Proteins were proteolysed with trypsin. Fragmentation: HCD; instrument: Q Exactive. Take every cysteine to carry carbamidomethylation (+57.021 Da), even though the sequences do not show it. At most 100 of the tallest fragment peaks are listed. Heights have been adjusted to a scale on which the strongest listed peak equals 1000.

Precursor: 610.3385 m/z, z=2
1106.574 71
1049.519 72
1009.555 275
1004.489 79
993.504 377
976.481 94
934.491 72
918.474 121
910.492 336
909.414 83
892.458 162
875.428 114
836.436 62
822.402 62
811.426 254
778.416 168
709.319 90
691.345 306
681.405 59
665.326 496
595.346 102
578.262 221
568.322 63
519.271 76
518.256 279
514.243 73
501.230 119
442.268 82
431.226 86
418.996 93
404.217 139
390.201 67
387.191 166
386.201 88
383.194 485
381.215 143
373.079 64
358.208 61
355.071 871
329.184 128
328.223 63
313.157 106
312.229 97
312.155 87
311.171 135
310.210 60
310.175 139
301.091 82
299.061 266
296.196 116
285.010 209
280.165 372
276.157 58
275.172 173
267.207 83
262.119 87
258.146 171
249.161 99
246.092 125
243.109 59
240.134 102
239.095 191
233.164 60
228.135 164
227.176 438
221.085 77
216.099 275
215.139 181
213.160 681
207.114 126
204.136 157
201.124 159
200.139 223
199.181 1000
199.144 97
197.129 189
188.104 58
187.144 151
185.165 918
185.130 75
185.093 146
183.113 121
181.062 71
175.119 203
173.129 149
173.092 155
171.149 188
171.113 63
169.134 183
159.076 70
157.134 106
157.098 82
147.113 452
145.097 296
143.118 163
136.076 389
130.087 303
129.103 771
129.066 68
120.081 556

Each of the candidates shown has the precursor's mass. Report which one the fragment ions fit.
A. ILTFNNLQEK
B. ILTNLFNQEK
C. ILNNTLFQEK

B, peptide ILTNLFNQEK. The b and y ions that match come to 8 for A, 12 for B and 6 for C.

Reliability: near certain
Interpreted peaks:
120.081  F immonium
129.103  y1-H2O+
130.087  y1-NH3+
147.113  y1+
199.181  a2+
227.176  b2+
258.146  y2-H2O+
276.157  y2+
310.210  b3-H2O+
311.171  int. LTN-H2O
328.223  b3+
329.184  int. LTN
386.201  y3-H2O+
387.191  y3-NH3+
404.217  y3+
442.268  b4+
501.230  y4-NH3+
518.256  y4+
665.326  y5+
778.416  y6+
875.428  y7-NH3+
892.458  y7+
976.481  y8-NH3+
993.504  y8+
1106.574  y9+